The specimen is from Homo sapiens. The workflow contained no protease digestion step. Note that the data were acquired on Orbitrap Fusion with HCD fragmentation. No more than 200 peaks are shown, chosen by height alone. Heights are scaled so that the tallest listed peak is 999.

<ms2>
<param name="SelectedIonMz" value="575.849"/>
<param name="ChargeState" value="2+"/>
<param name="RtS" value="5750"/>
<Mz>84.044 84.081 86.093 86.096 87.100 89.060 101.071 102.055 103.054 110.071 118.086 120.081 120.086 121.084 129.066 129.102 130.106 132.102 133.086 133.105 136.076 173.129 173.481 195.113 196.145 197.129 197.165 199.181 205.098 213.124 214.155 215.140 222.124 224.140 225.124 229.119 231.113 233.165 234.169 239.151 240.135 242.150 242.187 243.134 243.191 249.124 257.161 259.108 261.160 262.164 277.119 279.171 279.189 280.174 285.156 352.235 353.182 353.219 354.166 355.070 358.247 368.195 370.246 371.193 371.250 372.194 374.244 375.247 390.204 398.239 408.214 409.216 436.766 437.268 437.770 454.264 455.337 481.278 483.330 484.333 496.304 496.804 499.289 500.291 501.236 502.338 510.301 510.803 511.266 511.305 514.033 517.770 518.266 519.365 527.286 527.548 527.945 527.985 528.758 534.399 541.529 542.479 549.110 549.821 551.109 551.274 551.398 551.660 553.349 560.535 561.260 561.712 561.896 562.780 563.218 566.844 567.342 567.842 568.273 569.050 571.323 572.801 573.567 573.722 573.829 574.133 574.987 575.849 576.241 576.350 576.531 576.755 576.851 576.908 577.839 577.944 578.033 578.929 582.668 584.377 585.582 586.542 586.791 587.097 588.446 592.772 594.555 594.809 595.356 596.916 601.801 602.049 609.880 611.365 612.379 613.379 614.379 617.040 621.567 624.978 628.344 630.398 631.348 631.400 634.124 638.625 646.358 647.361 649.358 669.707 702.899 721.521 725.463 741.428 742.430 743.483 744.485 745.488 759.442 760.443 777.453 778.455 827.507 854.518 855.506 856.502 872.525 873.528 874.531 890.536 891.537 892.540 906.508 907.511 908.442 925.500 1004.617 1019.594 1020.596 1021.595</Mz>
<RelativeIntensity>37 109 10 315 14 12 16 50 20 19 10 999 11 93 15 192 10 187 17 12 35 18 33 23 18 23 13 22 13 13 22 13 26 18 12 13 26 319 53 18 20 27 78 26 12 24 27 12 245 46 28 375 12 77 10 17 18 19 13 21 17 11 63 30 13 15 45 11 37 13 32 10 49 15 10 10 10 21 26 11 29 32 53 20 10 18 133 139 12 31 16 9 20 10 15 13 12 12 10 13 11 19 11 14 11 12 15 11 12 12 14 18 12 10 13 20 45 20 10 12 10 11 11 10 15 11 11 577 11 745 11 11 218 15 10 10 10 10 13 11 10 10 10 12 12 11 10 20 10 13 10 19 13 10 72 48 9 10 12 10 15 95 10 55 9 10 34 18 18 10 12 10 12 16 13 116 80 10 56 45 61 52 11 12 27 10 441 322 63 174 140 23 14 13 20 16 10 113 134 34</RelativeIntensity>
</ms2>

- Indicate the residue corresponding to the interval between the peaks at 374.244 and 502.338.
  The gap amounts to 128.094; the matching residue is lysine (K) at residue mass 128.095.

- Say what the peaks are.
  132.10 y1, 279.17 y2, 408.21 y3, 649.36 y5, 777.45 y6, 890.54 y7, 261.16 b2, 374.24 b3, 502.34 b4, 630.40 b5, 743.48 b6, 872.53 b7, 436.77 b7²⁺, 1019.59 b8, 510.30 b8²⁺, 390.20 y3-H2O, 631.35 y5-H2O, 759.44 y6-H2O, 854.52 b7-H2O, 855.51 b7-NH3, 233.17 a2, 566.84 precursor-H2O²⁺, 575.85 precursor²⁺, 214.16 int. QI-CO, 215.14 int. IE-CO, 225.12 int. IE-H2O, 242.15 int. QI, 242.19 int. LK, 243.13 int. IE, 249.12 int. EF-CO, 257.16 int. KQ, 259.11 int. EF-H2O, 277.12 int. EF, 353.18 int. QIE-H2O, 370.25 int. LKQ, 371.19 int. QIE, 483.33 int. LLKQ, 499.29 int. KQIE, 518.27 int. QIEF, 84.04 imm(E-H2O), 84.08 imm(K-NH3), 86.10 imm(L/I), 101.07 imm(Q), 102.06 imm(E), 120.08 imm(F), 87.10 imm(L/I) isotope, 121.08 imm(F) isotope, 133.11 y1 isotope, 234.17 a2 isotope, 243.19 int. LK isotope, 262.16 b2 isotope, 280.17 y2 isotope, 371.25 int. LKQ isotope, 372.19 int. QIE isotope, 375.25 b3 isotope, 409.22 y3 isotope, 437.27 b7²⁺ isotope, 437.77 b7²⁺ 2nd isotope, 484.33 int. LLKQ isotope, 500.29 int. KQIE isotope, 510.80 b8²⁺ isotope, 511.31 b8²⁺ 2nd isotope, 576.35 precursor²⁺ isotope, 576.85 precursor²⁺ 2nd isotope, 631.40 b5 isotope, 744.49 b6 isotope, 745.49 b6 2nd isotope, 760.44 y6-H2O isotope, 778.46 y6 isotope, 856.50 b7-NH3 isotope, 873.53 b7 isotope, 874.53 b7 2nd isotope, 891.54 y7 isotope, 892.54 y7 2nd isotope, 1020.60 b8 isotope, 1021.60 b8 2nd isotope

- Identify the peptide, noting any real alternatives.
  FLLKQIEFL 99%

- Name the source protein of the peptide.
  Double-stranded RNA-specific adenosine deaminase (ADAR, P55265), residues 39 to 47.

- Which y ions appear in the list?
  y1, y2, y3, y5, y6 and y7.